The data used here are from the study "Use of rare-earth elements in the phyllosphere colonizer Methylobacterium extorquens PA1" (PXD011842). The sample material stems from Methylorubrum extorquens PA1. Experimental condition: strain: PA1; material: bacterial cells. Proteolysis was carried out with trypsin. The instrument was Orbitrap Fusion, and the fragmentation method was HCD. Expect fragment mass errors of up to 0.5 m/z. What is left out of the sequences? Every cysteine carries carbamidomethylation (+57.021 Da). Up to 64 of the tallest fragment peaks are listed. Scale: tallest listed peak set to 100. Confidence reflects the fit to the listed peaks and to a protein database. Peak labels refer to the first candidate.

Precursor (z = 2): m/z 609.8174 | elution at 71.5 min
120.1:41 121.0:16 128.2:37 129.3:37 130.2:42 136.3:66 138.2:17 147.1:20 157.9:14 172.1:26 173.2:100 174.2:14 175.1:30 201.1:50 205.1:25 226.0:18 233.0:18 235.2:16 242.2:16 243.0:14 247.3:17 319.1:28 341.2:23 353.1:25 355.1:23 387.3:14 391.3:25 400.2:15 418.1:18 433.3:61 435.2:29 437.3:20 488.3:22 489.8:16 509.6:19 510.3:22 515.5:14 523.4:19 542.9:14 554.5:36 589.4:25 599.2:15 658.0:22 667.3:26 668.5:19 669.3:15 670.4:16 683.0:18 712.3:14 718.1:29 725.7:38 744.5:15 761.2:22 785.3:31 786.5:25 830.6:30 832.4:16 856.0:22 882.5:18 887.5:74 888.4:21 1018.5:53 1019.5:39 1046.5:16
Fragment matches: 147.1 y1, 391.3 y3, 554.5 y4, 667.3 y5, 830.6 y6, 887.5 y7, 1018.5 y8, 201.1 b2, 242.2 y2-H2O, 173.2 a2, 136.3 Imm-Y, 888.4 y7 iso1, 1019.5 y8 iso1
Leading candidate: VTMGYIYMLK
P(correct): 99%
Molecular formula: C57H91N11O14S2; Calculated mass: 1217.6188 Da; Precursor mass error: +1.2 ppm; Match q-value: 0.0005; Protein's organism: Methylorubrum extorquens